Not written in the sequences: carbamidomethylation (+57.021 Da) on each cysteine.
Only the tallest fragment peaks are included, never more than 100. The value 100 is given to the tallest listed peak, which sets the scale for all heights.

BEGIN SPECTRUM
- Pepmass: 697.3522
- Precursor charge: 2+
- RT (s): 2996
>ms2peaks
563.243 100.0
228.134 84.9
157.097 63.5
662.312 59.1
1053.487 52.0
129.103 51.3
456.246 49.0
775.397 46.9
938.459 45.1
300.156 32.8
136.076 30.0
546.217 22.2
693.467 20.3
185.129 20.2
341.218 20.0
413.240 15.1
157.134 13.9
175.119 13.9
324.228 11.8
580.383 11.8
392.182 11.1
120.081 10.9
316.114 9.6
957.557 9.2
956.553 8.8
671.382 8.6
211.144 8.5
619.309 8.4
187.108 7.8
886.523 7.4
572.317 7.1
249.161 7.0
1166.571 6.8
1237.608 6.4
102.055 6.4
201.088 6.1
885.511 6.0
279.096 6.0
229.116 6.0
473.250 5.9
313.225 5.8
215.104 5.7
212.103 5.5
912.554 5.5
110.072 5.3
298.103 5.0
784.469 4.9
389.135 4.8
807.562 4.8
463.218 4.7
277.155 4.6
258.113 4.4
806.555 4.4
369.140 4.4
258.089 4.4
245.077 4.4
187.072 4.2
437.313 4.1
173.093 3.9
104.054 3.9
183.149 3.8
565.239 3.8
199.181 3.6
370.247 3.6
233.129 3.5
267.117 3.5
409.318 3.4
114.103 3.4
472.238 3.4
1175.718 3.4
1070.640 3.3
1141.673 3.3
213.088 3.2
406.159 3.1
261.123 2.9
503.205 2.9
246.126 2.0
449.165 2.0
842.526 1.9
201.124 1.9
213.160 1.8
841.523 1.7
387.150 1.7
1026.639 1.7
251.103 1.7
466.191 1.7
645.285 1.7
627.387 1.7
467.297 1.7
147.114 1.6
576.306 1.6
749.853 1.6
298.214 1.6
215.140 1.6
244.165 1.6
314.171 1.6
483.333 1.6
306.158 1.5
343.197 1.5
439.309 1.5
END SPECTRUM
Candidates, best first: {"(carb)-LALDYIVPCMR": "highly likely, 90%"}
Calculated mass: 1392.6894 Da
Mass error: +0.3 ppm
Explained intensity: 72%
Bonds covered: 10 of 10
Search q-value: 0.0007
Source protein: Prolyl hydroxylase EGLN2 (EGLN2, Q96KS0)
Location: 177-187
Order taken from the database: none
Fragment ions: 563.243 = y4; 228.134 = b2; 157.097 = b1; 662.312 = y5; 1053.487 = y8; 129.103 = a1; 456.246 = b4; 775.397 = y6; 938.459 = y7; 300.156 = internal ALD; 136.076 = imm. Y; 546.217 = y4-NH3; 185.129 = internal AL; 341.218 = b3; 157.134 = internal AL-CO; 175.119 = y1; 392.182 = internal LDY; 619.309 = b5; 249.161 = internal YI-CO; 1166.571 = y9; 1237.608 = y10; 279.096 = internal DY; 229.116 = internal LD; 313.225 = a3; 389.135 = internal PCM; 463.218 = internal ALDY; 277.155 = internal YI; 258.089 = internal PC; 104.054 = imm. M; 449.165 = y3-NH3; 201.124 = internal LD-CO; 213.160 = internal IV; 251.103 = internal DY-CO; 466.191 = y3; 645.285 = y5-NH3; 306.158 = y2

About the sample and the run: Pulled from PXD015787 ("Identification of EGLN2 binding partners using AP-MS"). Species of origin: Homo sapiens. Conditions of this sample: material: cell lysate GST pull-down; extract: GST affinity purification, tryptic peptides. For digestion, trypsin was used. Instrument used: Q Exactive. Fragmentation used: HCD.